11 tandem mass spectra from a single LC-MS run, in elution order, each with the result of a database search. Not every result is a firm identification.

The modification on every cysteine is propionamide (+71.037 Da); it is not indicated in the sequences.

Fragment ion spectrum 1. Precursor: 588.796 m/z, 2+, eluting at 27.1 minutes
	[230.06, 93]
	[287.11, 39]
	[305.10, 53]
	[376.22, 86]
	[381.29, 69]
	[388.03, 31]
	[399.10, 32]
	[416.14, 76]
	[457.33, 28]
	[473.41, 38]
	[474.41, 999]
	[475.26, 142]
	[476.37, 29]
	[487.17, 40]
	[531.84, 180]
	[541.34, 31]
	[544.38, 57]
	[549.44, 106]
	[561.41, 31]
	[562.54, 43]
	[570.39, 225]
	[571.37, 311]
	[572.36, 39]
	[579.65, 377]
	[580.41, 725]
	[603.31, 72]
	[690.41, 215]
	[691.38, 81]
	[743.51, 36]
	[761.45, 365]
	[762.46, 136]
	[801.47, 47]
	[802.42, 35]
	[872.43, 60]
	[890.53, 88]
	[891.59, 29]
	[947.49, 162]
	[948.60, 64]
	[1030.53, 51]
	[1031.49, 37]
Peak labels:
305.10	y3 +SAK
376.22	y4 +A
475.26	y5 +V
603.31	y6 +K
690.41	y7 +S
761.45	y8 +A
381.29	y8 2+
890.53	y9 +E
947.49	y10 +G
474.41	y10 2+
531.84	y11 2+ +D
230.06	b2 +ND
287.11	b3 +G
416.14	b4 +E
487.17	b5 +A
801.47	b8 +SKV
1030.53	b11 +ASA
457.33	y5-H2O
743.51	y8-H2O
399.10	b4-NH3
579.65	prec-H2O 2+
476.37	y5 13C
691.38	y7 13C
762.46	y8 13C
891.59	y9 13C
948.60	y10 13C
1031.49	b11 13C
Top candidate: NDGEASKVASAK - 0.99
Elemental formula: C47H81N15O20
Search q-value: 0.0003
Organism: Clostridioides difficile

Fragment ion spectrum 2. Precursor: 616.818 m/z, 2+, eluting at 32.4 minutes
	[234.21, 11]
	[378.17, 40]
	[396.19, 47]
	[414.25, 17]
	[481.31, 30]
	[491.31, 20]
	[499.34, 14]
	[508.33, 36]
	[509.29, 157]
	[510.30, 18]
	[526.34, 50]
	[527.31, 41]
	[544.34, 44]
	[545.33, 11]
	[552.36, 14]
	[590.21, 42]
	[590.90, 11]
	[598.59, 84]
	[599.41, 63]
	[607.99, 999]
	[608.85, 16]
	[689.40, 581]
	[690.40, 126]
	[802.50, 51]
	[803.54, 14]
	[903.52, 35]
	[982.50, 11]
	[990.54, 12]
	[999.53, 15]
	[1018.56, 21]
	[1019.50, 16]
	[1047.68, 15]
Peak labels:
234.21	y2 +SK
689.40	y6
802.50	y7 +I
903.52	y8 +T
544.34	b6
999.53	b10
526.34	b6-H2O
607.99	prec-H2O 2+
545.33	b6 13C
690.40	y6 13C
803.54	y7 13C
Top candidate: QGGSTIPMQVSK - 0.99
Elemental formula: C51H89N15O18S
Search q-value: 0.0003
Organism: Clostridioides difficile

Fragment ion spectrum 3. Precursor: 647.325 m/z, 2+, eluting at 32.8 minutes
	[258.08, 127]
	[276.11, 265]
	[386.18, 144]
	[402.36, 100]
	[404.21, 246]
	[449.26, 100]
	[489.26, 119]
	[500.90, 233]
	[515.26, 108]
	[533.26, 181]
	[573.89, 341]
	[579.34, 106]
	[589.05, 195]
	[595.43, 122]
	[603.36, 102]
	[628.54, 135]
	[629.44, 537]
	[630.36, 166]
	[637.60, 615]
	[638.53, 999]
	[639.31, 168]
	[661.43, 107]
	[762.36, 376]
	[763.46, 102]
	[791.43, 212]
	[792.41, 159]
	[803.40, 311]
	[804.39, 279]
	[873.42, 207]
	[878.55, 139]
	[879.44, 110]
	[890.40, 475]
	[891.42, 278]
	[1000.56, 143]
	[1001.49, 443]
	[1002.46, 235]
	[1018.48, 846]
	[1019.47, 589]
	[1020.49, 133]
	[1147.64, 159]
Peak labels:
533.26	y4
661.43	y5 +Q
762.36	y6 +T
890.40	y7 +Q
1018.48	y8 +Q
573.89	y9 2+ +K
276.11	b2 +FK
1147.64	b9
1000.56	y8-H2O
500.90	y8-H2O 2+
258.08	b2-H2O or y2-NH3
386.18	b3-H2O or y3-H2O
404.21	y3 or b3
515.26	b4-NH3 or y4-H2O
873.42	b7-NH3 or y7-NH3
1001.49	b8-H2O or y8-NH3
638.53	prec-H2O 2+
763.46	y6 13C
891.42	y7 13C
Top candidate: FKQQTQEEQK - 0.99
Elemental formula: C55H88N16O20
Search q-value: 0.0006
Organism: Clostridioides difficile

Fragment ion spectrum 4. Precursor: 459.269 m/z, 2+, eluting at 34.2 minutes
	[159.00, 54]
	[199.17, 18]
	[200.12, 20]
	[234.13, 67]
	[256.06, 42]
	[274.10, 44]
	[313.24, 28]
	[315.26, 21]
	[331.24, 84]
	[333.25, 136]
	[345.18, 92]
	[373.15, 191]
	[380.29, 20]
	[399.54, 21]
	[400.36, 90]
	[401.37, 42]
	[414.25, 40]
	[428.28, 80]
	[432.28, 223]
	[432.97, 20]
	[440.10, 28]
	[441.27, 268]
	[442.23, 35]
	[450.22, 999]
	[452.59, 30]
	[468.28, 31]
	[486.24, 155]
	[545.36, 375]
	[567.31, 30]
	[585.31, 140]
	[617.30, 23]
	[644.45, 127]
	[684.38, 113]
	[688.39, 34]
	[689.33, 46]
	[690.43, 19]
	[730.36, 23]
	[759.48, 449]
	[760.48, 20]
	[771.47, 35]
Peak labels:
234.13	y2 +SK
333.25	y3 +V
432.28	y4 +V
545.36	y5 +L
644.45	y6 +V
759.48	y7 +D
159.00	b2 +GT
274.10	b3 +D
373.15	b4 +V
486.24	b5 +L
585.31	b6 +V
684.38	b7 +V
771.47	b8 +S
315.26	y3-H2O
414.25	y4-H2O
256.06	b3-H2O
468.28	b5-H2O
567.31	b6-H2O
345.18	a4
450.22	prec-H2O 2+
760.48	y7 13C
Top candidate: GTDVLVVSK - 0.99
Elemental formula: C40H72N10O14
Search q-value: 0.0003
Organism: Clostridioides difficile

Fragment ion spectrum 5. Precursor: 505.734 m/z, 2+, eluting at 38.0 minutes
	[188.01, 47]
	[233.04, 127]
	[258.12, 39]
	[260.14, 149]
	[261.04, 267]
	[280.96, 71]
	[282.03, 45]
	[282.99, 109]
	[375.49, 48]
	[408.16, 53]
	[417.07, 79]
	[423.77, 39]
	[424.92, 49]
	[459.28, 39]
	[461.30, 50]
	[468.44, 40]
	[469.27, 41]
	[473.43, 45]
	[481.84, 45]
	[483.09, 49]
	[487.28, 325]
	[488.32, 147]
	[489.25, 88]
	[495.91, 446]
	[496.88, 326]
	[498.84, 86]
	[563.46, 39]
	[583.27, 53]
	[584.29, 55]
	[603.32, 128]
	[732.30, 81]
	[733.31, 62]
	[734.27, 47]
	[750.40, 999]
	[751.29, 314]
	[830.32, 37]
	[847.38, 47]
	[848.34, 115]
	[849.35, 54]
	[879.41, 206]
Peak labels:
260.14	y2 +IK
489.25	y4 +ND
603.32	y5 +N
750.40	y6 +F
879.41	y7 +E
261.04	b2 +ME
408.16	b3 +F
732.30	y6-H2O
847.38	b7-NH3
233.04	a2
Top candidate: MEFNNDIK - 0.99
Elemental formula: C43H67N11O15S
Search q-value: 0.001
Organism: Clostridioides difficile

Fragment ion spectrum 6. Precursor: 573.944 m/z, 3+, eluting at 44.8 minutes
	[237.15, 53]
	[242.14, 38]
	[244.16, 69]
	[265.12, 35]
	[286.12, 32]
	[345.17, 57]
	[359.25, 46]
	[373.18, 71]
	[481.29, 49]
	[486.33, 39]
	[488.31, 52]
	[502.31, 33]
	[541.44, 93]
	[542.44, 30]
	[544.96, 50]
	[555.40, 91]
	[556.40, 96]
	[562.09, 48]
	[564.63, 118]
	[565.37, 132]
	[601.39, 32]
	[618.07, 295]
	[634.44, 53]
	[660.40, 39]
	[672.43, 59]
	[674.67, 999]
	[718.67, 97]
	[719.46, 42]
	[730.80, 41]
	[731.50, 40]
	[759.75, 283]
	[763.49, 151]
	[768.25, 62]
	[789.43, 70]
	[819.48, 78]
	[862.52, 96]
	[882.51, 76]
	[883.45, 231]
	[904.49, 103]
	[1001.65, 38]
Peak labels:
618.07	y11 2+
674.67	y12 2+ +L
759.75	y14 2+ +GI
373.18	b4
486.33	b5 +L
565.37	y10-H2O 2+
242.14	b3-H2O
555.40	b6-H2O
Top candidate: DSGILSDNDRESLGNK - 0.90
Elemental formula: C68H114N22O30
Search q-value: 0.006
Organism: Clostridioides difficile

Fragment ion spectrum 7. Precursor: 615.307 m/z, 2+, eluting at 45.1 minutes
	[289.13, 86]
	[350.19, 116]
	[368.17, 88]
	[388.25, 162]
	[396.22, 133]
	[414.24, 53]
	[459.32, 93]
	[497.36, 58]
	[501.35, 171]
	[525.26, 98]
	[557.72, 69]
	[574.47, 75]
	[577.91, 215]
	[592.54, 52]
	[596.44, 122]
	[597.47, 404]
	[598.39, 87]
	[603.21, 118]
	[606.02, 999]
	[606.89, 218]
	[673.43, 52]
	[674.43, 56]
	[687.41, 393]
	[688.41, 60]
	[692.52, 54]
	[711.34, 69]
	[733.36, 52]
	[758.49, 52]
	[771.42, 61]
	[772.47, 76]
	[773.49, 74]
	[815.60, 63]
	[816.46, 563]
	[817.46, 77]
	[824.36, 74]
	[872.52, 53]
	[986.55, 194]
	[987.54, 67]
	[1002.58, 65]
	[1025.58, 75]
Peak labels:
289.13	y2 +NR
388.25	y3 +V
501.35	y4 +I
687.41	y6 +AD
816.46	y7 +E
986.55	y9 +GI
414.24	b4
396.22	b4-H2O
525.26	b5-H2O
596.44	b6-H2O
711.34	b7-H2O
824.36	b8-H2O
606.02	prec-H2O 2+
688.41	y6 13C
817.46	y7 13C
987.54	y9 13C
Top candidate: ENGIEADIVNR - 0.99
Elemental formula: C50H84N16O20
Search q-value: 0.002

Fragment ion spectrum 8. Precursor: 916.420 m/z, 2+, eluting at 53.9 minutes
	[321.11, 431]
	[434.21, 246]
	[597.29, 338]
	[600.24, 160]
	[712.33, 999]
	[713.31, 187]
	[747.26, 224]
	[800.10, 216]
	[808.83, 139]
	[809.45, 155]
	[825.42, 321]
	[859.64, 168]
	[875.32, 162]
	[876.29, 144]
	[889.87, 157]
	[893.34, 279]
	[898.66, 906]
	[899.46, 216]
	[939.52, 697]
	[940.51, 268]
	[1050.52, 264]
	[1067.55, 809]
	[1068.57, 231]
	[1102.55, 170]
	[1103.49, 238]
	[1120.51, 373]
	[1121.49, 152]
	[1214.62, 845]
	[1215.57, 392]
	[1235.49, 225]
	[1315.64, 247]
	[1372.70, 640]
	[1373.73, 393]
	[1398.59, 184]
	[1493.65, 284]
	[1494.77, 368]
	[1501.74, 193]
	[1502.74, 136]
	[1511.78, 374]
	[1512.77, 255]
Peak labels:
321.11	y3 +SSK
434.21	y4 +I
597.29	y5 +Y
712.33	y6 +D
825.42	y7 +I
939.52	y8 +N
1067.55	y9 +Q
1214.62	y10 +F
1315.64	y11 +T
1372.70	y12 +G
1501.74	y13 +E
808.83	y14 2+ +D
859.64	y15 2+ +T
893.34	b8
1120.51	b10 +NI
1235.49	b11 +D
1398.59	b12 +Y
1511.78	b13 +I
1050.52	y9-NH3
800.10	y14-H2O 2+
600.24	b6-H2O
747.26	b7-H2O
875.32	b8-H2O
1102.55	b10-H2O
1103.49	b10-NH3
1493.65	b13-H2O
713.31	y6 13C
940.51	y8 13C
1068.57	y9 13C
1121.49	b10 13C
1215.57	y10 13C
1373.73	y12 13C
1502.74	y13 13C
1512.77	b13 13C
Top candidate: NTDEGTFQNIDYISSK - 0.99
Elemental formula: C78H118N20O31
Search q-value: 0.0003
Organism: Clostridioides difficile

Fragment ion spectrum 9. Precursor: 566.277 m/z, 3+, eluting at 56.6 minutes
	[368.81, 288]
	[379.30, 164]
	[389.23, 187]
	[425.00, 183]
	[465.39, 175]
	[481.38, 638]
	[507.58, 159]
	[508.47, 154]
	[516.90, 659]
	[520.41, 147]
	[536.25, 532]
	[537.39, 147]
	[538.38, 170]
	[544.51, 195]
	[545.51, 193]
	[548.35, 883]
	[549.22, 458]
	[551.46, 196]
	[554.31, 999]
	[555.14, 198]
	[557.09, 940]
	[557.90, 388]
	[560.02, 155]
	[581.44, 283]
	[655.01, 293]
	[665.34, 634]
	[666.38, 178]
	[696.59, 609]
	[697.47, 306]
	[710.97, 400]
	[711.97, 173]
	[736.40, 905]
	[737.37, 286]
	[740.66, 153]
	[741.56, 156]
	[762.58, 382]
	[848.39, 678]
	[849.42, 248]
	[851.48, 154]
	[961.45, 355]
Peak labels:
389.23	y3 +NQK
536.25	y4 +F
665.34	y5 +E
736.40	y6 +A
368.81	y6 2+
848.39	b7
961.45	b8 +I
481.38	b8 2+
516.90	b9 2+ +A
581.44	b10 2+ +E
655.01	b11 2+ +F
425.00	b7 2+ or y7 2+
537.39	y4 13C
666.38	y5 13C
737.37	y6 13C
Top candidate: QQIEEYGIAEFNQK - 0.90
Elemental formula: C75H113N19O26
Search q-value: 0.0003
Organism: Clostridioides difficile

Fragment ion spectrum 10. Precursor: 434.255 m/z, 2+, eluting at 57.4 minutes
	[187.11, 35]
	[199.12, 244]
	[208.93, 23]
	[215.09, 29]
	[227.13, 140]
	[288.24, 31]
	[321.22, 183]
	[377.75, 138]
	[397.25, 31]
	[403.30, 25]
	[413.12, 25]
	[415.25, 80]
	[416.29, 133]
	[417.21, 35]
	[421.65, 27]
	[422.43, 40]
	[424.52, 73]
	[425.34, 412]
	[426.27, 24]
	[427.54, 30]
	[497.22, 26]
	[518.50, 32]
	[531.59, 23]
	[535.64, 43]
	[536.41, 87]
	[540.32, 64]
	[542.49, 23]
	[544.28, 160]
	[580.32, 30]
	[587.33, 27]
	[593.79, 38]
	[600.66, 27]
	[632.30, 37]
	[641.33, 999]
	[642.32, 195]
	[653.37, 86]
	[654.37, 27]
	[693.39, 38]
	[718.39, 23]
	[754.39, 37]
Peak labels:
288.24	y2 +IR
540.32	y4 +DH
641.33	y5 +T
321.22	y5 2+
754.39	y6 +I
377.75	y6 2+
227.13	b2 +II
580.32	b5 +TDH
693.39	b6 +I
199.12	a2
415.25	a4
642.32	y5 13C
Top candidate: IITDHIR - 0.99
Elemental formula: C38H66N12O11
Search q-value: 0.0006
Organism: Clostridioides difficile

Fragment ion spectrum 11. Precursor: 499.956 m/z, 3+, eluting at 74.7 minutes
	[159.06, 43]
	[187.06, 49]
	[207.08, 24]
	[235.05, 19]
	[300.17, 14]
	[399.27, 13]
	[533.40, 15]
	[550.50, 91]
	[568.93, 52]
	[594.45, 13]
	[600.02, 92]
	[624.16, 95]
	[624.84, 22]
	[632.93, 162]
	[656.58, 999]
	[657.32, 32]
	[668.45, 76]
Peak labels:
550.50	y10 2+
600.02	y11 2+ +V
656.58	y12 2+ +L
300.17	b3 +SVL
399.27	b4 +V
657.32	y6-H2O
159.06	a2
Top candidate: SVLVPDLVLDKDGK - 0.60

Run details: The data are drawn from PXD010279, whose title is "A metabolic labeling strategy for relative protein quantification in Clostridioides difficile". organism=Clostridioides difficile 630. Cytosolic protein from sonicated cells, 14N sample mixed 1:1 with 15N heavy standard, SDS-PAGE with 10 gel slices, in-gel trypsin digestion, iRT peptides; nanoLC C18 80 min gradient, LTQ Orbitrap Velos Pro, top-20 DDA. Experimental condition: strain: 630Δerm; material: cells; extract: cytosolic protein fraction; medium: brain heart infusion (BHI) complex medium; time: late exponential phase; internal standard: 15N-labelled cells grown on 15N-CDCM. The peptides result from digestion with trypsin. The instrument in this experiment was LTQ Orbitrap Velos; ions were fragmented by CID. Fragment m/z values are accurate only to about 0.5.